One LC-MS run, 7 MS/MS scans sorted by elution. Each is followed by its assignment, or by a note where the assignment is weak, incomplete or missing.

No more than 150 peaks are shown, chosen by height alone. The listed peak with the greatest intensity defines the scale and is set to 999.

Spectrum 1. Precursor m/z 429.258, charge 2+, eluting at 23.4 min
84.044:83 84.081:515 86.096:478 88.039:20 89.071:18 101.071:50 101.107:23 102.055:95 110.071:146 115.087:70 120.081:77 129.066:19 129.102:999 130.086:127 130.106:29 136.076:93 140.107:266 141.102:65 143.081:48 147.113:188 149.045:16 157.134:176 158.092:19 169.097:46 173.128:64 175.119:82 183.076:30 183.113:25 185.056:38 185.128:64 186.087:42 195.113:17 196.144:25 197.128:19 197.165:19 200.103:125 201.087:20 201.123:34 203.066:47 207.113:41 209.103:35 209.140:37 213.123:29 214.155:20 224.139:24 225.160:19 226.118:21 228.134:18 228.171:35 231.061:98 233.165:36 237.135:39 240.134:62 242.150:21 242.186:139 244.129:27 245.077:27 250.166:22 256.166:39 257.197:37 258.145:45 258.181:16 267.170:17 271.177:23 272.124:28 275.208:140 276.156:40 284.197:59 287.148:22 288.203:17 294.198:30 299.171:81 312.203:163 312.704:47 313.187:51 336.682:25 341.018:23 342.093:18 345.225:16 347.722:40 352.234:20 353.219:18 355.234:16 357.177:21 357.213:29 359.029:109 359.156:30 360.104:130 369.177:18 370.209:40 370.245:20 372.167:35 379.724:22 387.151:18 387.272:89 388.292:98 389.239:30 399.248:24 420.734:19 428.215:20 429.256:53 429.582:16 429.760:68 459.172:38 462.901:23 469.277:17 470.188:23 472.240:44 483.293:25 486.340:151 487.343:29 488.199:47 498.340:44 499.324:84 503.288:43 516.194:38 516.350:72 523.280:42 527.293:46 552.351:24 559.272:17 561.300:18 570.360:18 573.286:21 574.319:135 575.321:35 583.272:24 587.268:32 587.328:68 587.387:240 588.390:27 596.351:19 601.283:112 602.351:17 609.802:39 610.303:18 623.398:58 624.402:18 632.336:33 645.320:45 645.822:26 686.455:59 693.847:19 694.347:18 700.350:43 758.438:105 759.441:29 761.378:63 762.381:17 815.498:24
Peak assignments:
147.113  y1 +K
276.156  y2 +E
389.239  y3 +L
574.319  y5 +AN
758.438  y6 +K[+56.0262]
379.724  y6^2
284.197  b2 +VK[+56.0262]
355.234  b3 +A
469.277  b4 +N
129.102  y1-H2O
130.086  y1-NH3
258.145  y2-H2O
267.170  b2-NH3
429.256  precursor^2
84.044  immonium E-H2O
84.081  immonium K-NH3
86.096  immonium L/I
101.107  immonium K
102.055  immonium E
130.106  y1-H2O 13C
575.321  y5 13C
759.441  y6 13C
Proposed sequence: VK[+56.0262]ANLEK - 75%
Measured neutral mass: 856.501 Da

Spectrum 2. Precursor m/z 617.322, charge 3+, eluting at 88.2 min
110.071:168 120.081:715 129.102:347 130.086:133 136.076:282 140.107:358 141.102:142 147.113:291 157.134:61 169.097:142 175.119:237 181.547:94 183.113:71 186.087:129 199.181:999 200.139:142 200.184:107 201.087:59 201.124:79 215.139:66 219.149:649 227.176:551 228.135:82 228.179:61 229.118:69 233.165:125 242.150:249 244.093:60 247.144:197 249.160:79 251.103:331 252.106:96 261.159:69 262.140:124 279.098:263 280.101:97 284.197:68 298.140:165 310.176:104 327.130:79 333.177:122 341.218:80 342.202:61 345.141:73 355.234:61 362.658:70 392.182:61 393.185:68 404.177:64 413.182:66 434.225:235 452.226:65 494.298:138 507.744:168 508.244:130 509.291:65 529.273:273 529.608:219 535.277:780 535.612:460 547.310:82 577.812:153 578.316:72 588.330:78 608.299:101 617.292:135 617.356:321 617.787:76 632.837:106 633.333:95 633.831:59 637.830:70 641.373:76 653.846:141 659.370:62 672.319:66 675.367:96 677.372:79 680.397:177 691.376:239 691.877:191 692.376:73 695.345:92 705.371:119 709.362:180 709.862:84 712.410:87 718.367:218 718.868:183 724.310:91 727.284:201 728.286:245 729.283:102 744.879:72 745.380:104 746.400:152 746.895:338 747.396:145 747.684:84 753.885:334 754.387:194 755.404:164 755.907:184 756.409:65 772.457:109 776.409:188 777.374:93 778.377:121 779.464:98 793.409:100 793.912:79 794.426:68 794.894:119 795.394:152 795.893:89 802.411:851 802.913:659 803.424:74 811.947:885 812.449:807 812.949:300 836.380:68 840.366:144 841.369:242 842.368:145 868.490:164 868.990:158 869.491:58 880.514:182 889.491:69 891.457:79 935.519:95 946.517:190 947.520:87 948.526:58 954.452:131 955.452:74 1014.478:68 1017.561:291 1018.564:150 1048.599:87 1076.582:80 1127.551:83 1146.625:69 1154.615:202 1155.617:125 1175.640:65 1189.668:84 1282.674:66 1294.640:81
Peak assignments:
147.113  y1 +K
310.176  y2 +Y
494.298  y3 +K[+56.0262]
680.397  y5 +SV
779.464  y6 +V
880.514  y7 +T
509.291  y8^2 +H
1175.640  y10 +GT
588.330  y10^2
653.846  y11^2 +M
718.367  y12^2 +E
753.885  y13^2 +A
802.411  y14^2 +P
535.277  y14^3
247.144  b2 +FV
129.102  y1-H2O
130.086  y1-NH3
709.362  y12-H2O^2
744.879  y13-H2O^2
793.409  y14-H2O^2
219.149  a2
298.140  internal PAE
110.071  immonium H
120.081  immonium F
136.076  immonium Y
535.612  y14^3 13C
709.862  y12-H2O^2 13C
718.868  y12^2 13C
745.380  y13-H2O^2 13C
754.387  y13^2 13C
793.912  y14-H2O^2 13C
802.913  y14^2 13C
Proposed sequence: FVPAEMGTHTVSVK[+56.0262]YK - 90%
Modifications: propionylation on K14
Organism: Homo sapiens
Measured neutral mass: 1848.944 Da

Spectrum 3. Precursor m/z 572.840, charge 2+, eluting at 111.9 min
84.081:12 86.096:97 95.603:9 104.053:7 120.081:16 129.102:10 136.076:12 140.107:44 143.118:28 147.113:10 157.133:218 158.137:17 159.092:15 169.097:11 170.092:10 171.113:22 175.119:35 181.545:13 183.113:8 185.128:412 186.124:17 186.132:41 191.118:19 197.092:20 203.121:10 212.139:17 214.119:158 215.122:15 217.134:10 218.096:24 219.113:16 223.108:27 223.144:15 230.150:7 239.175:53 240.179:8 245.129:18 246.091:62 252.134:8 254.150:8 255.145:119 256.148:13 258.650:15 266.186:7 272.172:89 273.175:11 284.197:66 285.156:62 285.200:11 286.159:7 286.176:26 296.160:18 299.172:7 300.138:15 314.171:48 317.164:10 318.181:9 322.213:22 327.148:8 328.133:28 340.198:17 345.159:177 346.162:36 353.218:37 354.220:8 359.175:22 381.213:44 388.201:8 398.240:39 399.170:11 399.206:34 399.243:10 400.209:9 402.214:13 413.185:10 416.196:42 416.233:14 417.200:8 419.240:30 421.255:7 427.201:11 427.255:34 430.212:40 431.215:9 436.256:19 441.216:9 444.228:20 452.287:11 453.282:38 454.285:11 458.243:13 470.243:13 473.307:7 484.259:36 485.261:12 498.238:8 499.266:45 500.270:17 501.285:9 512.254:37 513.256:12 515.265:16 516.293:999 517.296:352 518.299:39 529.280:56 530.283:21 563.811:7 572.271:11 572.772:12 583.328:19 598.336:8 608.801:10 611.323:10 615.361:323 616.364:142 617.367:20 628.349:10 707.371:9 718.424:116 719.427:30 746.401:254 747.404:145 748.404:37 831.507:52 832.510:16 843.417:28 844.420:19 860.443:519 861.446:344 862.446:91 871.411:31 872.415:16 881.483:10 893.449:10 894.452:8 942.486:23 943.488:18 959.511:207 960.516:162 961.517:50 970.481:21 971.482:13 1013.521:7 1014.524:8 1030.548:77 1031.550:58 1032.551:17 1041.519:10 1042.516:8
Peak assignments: -
Proposed sequence: unidentified
Measured neutral mass: 1143.665 Da

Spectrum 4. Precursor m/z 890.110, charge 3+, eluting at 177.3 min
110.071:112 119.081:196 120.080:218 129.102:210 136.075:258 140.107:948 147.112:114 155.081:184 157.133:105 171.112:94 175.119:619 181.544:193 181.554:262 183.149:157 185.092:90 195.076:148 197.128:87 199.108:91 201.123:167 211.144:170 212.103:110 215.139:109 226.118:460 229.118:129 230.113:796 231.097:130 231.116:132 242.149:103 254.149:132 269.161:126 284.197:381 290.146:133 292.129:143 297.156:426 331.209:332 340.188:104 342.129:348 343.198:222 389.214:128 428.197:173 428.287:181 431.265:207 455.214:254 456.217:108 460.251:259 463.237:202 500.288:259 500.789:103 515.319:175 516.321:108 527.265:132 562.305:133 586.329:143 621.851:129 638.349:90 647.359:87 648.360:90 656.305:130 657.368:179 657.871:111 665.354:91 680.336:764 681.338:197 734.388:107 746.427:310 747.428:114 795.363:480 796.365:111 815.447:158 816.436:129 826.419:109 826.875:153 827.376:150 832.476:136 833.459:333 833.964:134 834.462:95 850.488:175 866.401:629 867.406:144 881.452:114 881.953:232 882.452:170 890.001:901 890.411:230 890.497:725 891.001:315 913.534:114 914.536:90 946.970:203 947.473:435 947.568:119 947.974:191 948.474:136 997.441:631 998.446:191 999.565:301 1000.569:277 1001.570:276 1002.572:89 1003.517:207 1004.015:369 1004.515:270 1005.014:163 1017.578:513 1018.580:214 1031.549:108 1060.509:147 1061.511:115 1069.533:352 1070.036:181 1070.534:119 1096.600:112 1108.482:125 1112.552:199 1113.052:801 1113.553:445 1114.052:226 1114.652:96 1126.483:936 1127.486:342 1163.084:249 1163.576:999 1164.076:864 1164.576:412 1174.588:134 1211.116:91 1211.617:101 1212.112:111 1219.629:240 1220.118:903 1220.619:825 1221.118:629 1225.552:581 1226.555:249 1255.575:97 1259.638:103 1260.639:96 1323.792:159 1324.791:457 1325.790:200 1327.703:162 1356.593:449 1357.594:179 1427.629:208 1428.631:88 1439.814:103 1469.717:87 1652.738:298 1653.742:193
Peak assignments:
175.119  y1 +R
331.209  y3 +VG
1031.549  y9
816.436  y14^2
881.953  y15^2 +M
947.473  y16^2 +M
1004.015  y17^2 +L
1069.533  y18^2 +M
1113.052  y19^2 +S
1163.576  y20^2 +T
1220.118  y21^2 +L
230.113  b2 +TQ
343.198  b3 +L
1211.116  y21-H2O^2
212.103  b2-H2O
586.329  internal PVIFE
120.080  immonium F
231.116  b2 13C
882.452  y15^2 13C
947.974  y16^2 13C
948.474  y16^2 13C2
1004.515  y17^2 13C
1005.014  y17^2 13C2
1070.036  y18^2 13C
1070.534  y18^2 13C2
1113.553  y19^2 13C
1114.052  y19^2 13C2
1164.076  y20^2 13C
1164.576  y20^2 13C2
1211.617  y21-H2O^2 13C
1212.112  y21-H2O^2 13C2
1220.619  y21^2 13C
1221.118  y21^2 13C2
Proposed sequence: TQLTSMLMMN[+0.9840]LESRPVIFEDVGR - 90%
Modifications: deamidation on N10
Organism: Homo sapiens
Measured neutral mass: 2667.308 Da

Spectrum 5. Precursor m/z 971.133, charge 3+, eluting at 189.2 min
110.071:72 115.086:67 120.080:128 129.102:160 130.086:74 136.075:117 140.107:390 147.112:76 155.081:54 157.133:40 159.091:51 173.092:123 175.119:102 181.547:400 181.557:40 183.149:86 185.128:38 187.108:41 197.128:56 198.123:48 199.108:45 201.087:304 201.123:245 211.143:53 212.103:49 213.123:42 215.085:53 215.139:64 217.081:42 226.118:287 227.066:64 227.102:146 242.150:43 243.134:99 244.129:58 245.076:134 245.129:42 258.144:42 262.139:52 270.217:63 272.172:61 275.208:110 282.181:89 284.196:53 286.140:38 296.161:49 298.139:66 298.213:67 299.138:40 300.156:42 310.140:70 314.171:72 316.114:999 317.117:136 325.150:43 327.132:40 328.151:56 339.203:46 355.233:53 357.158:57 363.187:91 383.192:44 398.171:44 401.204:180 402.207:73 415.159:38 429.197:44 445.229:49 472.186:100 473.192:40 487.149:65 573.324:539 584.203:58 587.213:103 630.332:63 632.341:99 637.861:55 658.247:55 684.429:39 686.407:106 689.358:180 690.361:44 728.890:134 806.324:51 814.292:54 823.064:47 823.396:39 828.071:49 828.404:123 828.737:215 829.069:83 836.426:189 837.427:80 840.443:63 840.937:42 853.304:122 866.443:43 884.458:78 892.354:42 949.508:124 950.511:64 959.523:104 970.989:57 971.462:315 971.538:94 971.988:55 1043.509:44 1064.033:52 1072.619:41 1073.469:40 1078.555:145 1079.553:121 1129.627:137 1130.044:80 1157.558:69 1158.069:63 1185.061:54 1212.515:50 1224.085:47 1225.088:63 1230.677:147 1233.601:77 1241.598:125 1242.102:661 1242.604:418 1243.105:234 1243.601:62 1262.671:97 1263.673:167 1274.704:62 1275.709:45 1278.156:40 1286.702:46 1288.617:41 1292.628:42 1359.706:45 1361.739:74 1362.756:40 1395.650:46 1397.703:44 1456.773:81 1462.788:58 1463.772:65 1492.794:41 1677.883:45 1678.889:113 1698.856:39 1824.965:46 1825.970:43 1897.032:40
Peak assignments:
147.112  y1 +K
275.208  y2 +K
632.341  y6
689.358  y7 +G
836.426  y8 +F
949.508  y9 +I
1078.555  y10 +E
1262.671  y11 +K[+56.0262]
1361.739  y12 +V
1462.788  y13 +T
1677.883  y15 +SQ
1241.598  y22^2
201.087  b2 +AE
316.114  b3 +D
429.197  b4 +I
129.102  y1-H2O
130.086  y1-NH3
187.108  y3-NH3^2
173.092  a2
401.204  a4
339.203  internal IPQ
357.158  internal PQM
472.186  internal PQMD
587.213  internal PQMDD
658.247  internal PQMDDA
120.080  immonium F
317.117  b3 13C
402.207  a4 13C
473.192  internal PQMD 13C
690.361  y7 13C
837.427  y8 13C
950.511  y9 13C
1079.553  y10 13C
1242.102  y22^2 13C
1242.604  y22^2 13C2
1243.105  y22^2 13C3
1263.673  y11 13C
1678.889  y15 13C
Proposed sequence: AEDIPQMDDAFSQTVK[+56.0262]EIFGGNADKK at M+1 - 90%
Modifications: propionylation on K16
Organism: Homo sapiens
Measured neutral mass: 2910.377 Da (M+1 peak)

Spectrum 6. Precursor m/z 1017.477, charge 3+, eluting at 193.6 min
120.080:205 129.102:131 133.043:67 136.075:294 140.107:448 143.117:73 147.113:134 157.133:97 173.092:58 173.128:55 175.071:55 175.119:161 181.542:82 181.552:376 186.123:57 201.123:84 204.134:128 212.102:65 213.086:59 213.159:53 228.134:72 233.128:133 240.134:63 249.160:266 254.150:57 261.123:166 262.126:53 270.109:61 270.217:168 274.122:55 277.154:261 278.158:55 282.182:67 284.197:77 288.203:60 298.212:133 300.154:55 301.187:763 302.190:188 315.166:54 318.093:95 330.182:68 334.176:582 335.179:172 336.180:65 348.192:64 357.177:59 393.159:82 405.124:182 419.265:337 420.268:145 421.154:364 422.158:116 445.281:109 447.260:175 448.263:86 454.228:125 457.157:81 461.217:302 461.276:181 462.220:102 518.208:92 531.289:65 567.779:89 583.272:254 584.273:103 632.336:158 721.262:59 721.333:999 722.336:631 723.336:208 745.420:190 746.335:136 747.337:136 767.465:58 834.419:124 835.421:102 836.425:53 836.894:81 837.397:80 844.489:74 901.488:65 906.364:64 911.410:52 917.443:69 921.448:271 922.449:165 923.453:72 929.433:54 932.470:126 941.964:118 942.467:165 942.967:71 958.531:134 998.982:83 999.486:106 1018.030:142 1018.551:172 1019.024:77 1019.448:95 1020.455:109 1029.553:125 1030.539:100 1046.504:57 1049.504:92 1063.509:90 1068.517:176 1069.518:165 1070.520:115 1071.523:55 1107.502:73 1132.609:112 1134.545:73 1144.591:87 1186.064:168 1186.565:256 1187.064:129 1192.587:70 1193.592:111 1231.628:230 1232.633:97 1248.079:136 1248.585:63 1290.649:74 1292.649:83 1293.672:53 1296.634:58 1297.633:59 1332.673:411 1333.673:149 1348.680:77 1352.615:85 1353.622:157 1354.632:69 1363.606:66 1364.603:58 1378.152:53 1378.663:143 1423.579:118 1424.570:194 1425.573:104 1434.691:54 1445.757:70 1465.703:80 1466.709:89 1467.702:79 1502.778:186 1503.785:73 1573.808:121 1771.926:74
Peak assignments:
147.113  y1 +K
204.134  y2 +G
301.187  y3 +P
461.217  y4 +C[+57.0215]
721.333  y6 +PY
834.419  y7 +L
921.448  y8 +S
1068.517  y9 +F
1296.634  y11 +DL
277.154  b2 +YL
334.176  b3 +G
447.260  b4 +I
1192.587  b10
1352.615  b11 +C[+57.0215]
1465.703  b12 +I
129.102  y1-H2O
186.123  y2-H2O
249.160  a2
419.265  a4
270.109  internal PGD
284.197  internal LGI
318.093  internal SDD
330.182  internal LFS-H2O
348.192  internal LFS
357.177  internal GDK[+56.0262]
405.124  internal SSDD
421.154  internal PYC[+57.0215]
454.228  internal PGDK[+56.0262]
461.276  internal LFSL
518.208  internal PYC[+57.0215]P
583.272  internal PGDK[+56.0262]E
746.335  internal PGDK[+56.0262]EY
120.080  immonium F
133.043  immonium C(cam)
136.075  immonium Y
278.158  b2 13C
302.190  y3 13C
335.179  b3 13C
336.180  b3 13C2
420.268  a4 13C
422.158  internal PYC[+57.0215] 13C
448.263  b4 13C
462.220  y4 13C
584.273  internal PGDK[+56.0262]E 13C
722.336  y6 13C
723.336  y6 13C2
835.421  y7 13C
836.425  y7 13C2
922.449  y8 13C
923.453  y8 13C2
1069.518  y9 13C
1070.520  y9 13C2
1071.523  y9 13C3
1297.633  y11 13C
1466.709  b12 13C
1467.702  b12 13C2
Proposed sequence: YLGIPGDK[+56.0262]EYC[+57.0215]ISSDDLFSLPYC[+57.0215]PGK - 80%
Measured neutral mass: 3049.409 Da

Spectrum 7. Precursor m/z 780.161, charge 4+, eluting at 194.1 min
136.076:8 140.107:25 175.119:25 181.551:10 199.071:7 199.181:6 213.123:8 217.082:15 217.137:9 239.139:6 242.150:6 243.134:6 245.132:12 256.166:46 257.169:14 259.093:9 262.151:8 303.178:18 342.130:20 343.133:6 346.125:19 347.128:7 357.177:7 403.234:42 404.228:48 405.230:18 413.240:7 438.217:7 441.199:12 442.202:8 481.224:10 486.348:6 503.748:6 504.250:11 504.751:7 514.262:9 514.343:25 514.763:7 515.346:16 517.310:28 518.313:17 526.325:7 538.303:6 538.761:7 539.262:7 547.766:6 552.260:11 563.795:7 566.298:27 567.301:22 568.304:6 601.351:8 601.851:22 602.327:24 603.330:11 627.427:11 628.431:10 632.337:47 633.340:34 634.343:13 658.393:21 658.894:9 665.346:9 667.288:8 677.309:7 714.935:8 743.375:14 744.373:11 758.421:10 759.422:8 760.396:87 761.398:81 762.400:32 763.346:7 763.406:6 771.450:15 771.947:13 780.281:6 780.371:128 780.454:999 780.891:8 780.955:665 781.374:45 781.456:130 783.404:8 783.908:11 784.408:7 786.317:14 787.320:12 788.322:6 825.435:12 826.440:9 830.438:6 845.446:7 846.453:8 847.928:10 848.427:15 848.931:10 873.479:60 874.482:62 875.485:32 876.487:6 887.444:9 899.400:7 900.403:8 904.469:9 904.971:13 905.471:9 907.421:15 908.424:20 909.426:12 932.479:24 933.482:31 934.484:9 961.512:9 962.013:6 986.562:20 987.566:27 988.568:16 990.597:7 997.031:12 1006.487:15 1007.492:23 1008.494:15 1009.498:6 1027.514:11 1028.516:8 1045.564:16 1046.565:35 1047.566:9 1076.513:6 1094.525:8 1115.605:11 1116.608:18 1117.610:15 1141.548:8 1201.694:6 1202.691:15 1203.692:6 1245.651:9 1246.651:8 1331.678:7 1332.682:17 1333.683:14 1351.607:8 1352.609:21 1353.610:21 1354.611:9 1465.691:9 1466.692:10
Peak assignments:
175.119  y1 +R
602.327  y6
830.438  y8 +ID
783.404  y16^2
847.928  y17^2 +E
904.469  y18^2 +L
413.240  b3 +K[+56.0262]DL
526.325  b4 +L
825.435  b7 +PSD
1027.514  b9 +MA
514.262  b9^2
563.795  b10^2 +V
514.763  b9^2 13C
603.330  y6 13C
783.908  y16^2 13C
784.408  y16^2 13C2
826.440  b7 13C
848.427  y17^2 13C
848.931  y17^2 13C2
904.971  y18^2 13C
905.471  y18^2 13C2
1028.516  b9 13C
Proposed sequence: K[+56.0262]DLLPSDMAVALLEAQAGTGHIIDPATSAR - 40%
Measured neutral mass: 3116.615 Da

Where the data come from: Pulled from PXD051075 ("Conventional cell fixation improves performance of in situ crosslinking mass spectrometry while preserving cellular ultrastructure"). Species listed for the study: Escherichia coli and Homo sapiens. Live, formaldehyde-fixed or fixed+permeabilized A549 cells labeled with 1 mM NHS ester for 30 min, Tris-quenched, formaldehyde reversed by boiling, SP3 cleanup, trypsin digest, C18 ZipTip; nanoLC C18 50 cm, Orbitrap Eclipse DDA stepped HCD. The sample: strain: A549; material: cells; treatment: 4% formaldehyde fixation; dose: 1 mM labeling reagent; time: 30 min labeling; medium: Ham's F-12K with 10% FBS. The digesting enzyme was trypsin. The measurements used Orbitrap Eclipse as the mass spectrometer and HCD for fragmentation.